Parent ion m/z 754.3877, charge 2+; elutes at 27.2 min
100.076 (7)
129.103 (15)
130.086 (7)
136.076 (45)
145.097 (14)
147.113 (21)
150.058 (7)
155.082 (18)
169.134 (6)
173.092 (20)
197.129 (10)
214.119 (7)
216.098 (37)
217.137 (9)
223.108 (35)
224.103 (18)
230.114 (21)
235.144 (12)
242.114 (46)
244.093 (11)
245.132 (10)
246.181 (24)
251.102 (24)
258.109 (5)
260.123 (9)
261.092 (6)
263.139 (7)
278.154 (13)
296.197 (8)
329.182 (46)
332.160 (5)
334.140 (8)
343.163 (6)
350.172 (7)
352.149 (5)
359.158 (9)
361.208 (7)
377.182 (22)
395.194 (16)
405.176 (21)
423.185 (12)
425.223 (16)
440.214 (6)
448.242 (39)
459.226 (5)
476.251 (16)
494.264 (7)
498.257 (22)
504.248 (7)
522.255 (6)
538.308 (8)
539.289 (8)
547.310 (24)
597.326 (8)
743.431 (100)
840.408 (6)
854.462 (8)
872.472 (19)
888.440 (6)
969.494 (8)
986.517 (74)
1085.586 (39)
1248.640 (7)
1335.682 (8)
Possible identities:
1) ATSYVNEPVVSDVK - near certain
PTMs: none
Molecular formula: C66H106N16O24
Precursor mass error: +2.8 ppm
Measured neutral mass: 1506.761 Da
Stretches of unproven order: A1-T2, P8-V9
Annotated peaks: y1 = 147.11 | y2 = 246.18 | y3 = 361.21 | y4 = 448.24 | y5 = 547.31 | y7 = 743.43 | y8 = 872.47 | y9 = 986.52 | y10 = 1085.59 | y11 = 1248.64 | y12 = 1335.68 | b2 = 173.09 | b3 = 260.12 | b4 = 423.19 | b5 = 522.26 | y1-H2O = 129.10 | y1-NH3 = 130.09 | y8-H2O = 854.46 | y9-NH3 = 969.49 | b2-H2O = 155.08 | b3-H2O = 242.11 | b4-H2O = 405.18 | b5-H2O = 504.25 | a2 = 145.10 | a4 = 395.19 | a5 = 494.26 | int. PV-CO = 169.13 | int. PV = 197.13 | int. VN = 214.12 | int. NE-CO = 216.10 | int. SY-CO = 223.11 | int. YV-CO = 235.14 | int. NE = 244.09 | int. SY = 251.10 | int. YV = 263.14 | int. PVV = 296.20 | int. SYV-H2O = 332.16 | int. TSY-H2O = 334.14 | int. VNE = 343.16 | int. SYV = 350.17 | int. TSY = 352.15 | int. YVN = 377.18 | int. VNEP = 440.21 | int. PVVSD = 498.26 | int. PVVSDV = 597.33 | Y immonium = 136.08

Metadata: The proteins were cleaved with trypsin. The instrument in this experiment was Q Exactive.